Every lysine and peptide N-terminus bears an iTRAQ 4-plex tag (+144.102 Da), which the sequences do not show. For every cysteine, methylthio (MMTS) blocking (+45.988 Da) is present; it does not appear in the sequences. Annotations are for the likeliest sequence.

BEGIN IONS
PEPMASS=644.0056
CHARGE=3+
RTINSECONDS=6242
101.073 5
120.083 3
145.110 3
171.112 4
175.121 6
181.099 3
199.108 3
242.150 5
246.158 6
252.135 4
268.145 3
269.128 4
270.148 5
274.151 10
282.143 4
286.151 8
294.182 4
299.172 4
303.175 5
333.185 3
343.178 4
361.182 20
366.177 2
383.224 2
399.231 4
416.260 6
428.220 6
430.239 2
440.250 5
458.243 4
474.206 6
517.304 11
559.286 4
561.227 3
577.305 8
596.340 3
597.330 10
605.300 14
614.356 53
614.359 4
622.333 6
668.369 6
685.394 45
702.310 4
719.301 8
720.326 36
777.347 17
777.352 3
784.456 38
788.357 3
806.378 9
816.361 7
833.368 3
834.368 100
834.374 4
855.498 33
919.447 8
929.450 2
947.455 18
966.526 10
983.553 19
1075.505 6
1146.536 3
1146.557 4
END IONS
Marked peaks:
- 685.394: y6
- 784.456: y7
- 720.326: b5
- 855.498: y8
- 361.182: b2
- 983.553: y9
- 947.455: b8
- 605.300: b4
- 517.304: y4
- 597.330: y5-NH3
- 274.151: b1
- 966.526: y9-NH3
- 806.378: a7
- 286.151: y2-NH3
- 577.305: a4
- 816.361: b7-H2O
- 1075.505: b9
- 668.369: y6-NH3
- 175.121: y1
- 416.260: y3
- 246.158: a1
- 303.175: y2
- 440.250: PTIQ internal
- 242.150: IQ internal
- 702.310: b5-H2O
- 1146.557: b10
- 399.231: y3-NH3
- 614.359: y5
- 458.243: b3
- 343.178: b2-H2O
- 299.172: y5-NH3++
- 171.112: GI internal
- 834.374: b7
- 777.352: b6
- 120.083: Imm-F
- 199.108: PT internal
- 333.185: a2
- 596.340: y5-H2O
- 145.110: cleaved tag
- 929.450: b8-H2O
- 430.239: a3
Candidates, best first:
- ESPFDGGIQAVAPTIQR (0.99)
Modified residues: only the fixed ones; Calculated mass: 1929.0078 Da; Mass error: -6.6 ppm; Bond coverage: 16 of 16; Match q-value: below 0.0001; Taxon: Acidithiobacillus ferrooxidans; Precursor neutral mass: 1928.995 Da; Order not shown by the fragments: none

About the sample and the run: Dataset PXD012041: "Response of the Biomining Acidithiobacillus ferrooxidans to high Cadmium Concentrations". The sample is from Acidithiobacillus ferrooxidans ATCC 53993. Sample conditions: strain: ATCC 53993; material: cells; itraq mix: control (114), adapted to 100 mM CdSO4 (115), 60 min shock in 75 mM CdSO4 (116). The protein sample was treated with trypsin for digestion. Tandem mass spectra were obtained on TripleTOF 5600.